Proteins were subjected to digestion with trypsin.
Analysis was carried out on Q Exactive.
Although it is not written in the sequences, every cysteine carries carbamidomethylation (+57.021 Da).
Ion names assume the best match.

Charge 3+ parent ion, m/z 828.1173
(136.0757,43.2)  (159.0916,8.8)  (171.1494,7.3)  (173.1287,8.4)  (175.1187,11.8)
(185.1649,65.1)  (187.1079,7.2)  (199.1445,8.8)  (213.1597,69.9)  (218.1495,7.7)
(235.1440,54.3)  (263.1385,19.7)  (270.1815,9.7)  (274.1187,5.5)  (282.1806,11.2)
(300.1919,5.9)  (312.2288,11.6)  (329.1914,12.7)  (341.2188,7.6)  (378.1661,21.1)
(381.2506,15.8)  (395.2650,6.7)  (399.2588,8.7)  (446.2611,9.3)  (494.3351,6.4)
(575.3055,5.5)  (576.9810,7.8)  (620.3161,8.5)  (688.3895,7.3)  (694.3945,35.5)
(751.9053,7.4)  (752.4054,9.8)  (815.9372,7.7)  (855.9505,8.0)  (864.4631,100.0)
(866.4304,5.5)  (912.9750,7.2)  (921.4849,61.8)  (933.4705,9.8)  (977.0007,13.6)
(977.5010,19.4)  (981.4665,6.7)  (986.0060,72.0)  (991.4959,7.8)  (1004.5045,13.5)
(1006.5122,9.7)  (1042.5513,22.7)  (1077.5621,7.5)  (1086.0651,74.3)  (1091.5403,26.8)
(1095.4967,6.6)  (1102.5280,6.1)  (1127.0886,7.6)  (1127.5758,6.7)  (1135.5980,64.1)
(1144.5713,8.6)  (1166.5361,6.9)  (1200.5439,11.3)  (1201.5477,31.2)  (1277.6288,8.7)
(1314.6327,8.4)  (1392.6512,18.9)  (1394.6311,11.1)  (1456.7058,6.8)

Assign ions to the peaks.
y1 +R (175.12) | y5 (620.32) | y12 2+ (694.39) | y13 2+ +D (751.91) | y14 2+ +Q (815.94) | y15 2+ +P (864.46) | y16 2+ +N (921.48) | y17 2+ +E (986.01) | y18 2+ +I (1042.55) | y19 2+ +S (1086.07) | y20 2+ +V (1135.60) | b2 +VI (213.16) | b3 +V (312.23) | b4 +S (399.26) | y15-NH3 2+ (855.95) | y16-NH3 2+ (912.98) | y17-H2O 2+ (977.00) | y17-NH3 2+ (977.50) | y20-NH3 2+ (1127.09) | b4-H2O (381.25) | b5-H2O (494.34) | b10-H2O (1077.56) | a2 (185.16) | VS internal (187.11) | IVS-H2O internal (282.18) | IVS internal (300.19) | IVQ internal (341.22) | imm(Y) (136.08) | y13 2+ iso1 (752.41)

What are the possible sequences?
VIVSIENPQDIIVQSARPYGQR - confident
Likely interfering peptide: YVDWSANMLEVEAK [z=2] - y2 (218.15) | b2 (263.14) | b3 (378.17) | y4 (446.26) | y5 (575.31) | y6 (688.39) | y8 (933.47) | y9 (1004.50) | y10 (1091.54) | y12 (1392.65)